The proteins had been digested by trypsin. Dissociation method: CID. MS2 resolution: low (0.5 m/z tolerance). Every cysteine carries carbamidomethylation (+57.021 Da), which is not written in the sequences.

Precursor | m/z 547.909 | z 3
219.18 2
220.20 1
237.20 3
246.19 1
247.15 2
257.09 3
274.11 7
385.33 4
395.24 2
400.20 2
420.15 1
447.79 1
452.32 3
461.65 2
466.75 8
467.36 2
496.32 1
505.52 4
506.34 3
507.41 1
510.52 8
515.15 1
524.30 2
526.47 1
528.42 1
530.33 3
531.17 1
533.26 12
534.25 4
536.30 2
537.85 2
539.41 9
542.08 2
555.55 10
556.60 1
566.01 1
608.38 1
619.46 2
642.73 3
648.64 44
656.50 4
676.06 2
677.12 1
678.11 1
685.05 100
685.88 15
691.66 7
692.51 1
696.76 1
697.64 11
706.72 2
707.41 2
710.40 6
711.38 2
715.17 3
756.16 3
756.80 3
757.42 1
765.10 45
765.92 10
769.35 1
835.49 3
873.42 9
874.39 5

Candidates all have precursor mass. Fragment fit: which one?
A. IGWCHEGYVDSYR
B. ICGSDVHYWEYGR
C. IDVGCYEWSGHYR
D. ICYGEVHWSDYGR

Choice B (ICGSDVHYWEYGR).

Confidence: 0.99
Ion assignments: 274.11 [b2] | 385.33 [b7(2+)] | 395.24 [y3] | 466.75 [b8(2+)] | 510.52 [y12(3+)] | 524.30 [y4] | 533.26 [b5] | 534.25 [b5 13C] | 555.55 [y8(2+)] | 656.50 [y10(2+)] | 685.05 [y11(2+)] | 710.40 [y5] | 711.38 [y5 13C] | 765.10 [y12(2+)] | 873.42 [y6] | 874.39 [y6 13C]